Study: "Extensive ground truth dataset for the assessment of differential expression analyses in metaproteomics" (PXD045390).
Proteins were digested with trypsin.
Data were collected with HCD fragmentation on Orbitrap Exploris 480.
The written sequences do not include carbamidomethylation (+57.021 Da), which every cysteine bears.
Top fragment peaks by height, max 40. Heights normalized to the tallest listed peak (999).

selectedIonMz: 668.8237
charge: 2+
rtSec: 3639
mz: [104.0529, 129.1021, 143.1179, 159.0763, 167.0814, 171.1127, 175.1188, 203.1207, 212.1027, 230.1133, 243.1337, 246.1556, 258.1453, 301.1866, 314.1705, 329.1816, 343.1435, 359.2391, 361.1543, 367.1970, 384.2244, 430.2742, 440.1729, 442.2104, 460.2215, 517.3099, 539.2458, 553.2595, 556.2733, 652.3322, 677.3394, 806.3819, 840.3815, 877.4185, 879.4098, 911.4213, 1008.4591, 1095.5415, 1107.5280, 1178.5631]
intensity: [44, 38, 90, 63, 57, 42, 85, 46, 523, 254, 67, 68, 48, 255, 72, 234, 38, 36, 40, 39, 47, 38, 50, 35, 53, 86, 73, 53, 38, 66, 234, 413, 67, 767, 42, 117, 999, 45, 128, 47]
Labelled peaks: 175.1188 = y1; 246.1556 = y2; 359.2391 = y3; 430.2742 = y4; 517.3099 = y5; 677.3394 = y6; 806.3819 = y7; 877.4185 = y8; 1008.4591 = y9; 1107.5280 = y10; 1178.5631 = y11; 159.0763 = b2; 230.1133 = b3; 329.1816 = b4; 460.2215 = b5; 212.1027 = b3-H2O; 442.2104 = b5-H2O; 301.1866 = a4; 143.1179 = int. AV-CO; 171.1127 = int. AV; 258.1453 = int. SAV; 104.0529 = immonium M
Possible sequences: {"ASAVMAECSALAR": "secure"}
Formula: C53H93N17O19S2 | Error: +4.0 ppm | Bonds covered: 11 of 12 | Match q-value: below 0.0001 | Neutral mass: 1335.633 Da | Order not shown by the fragments: A1-S2
Likely also present: LEAIATTGYNER, charge 2, m/z 669.34; its peaks: 243.1337 = b2; 314.1705 = b3; 840.3815 = y7; 911.4213 = y8; 1095.5415 = y10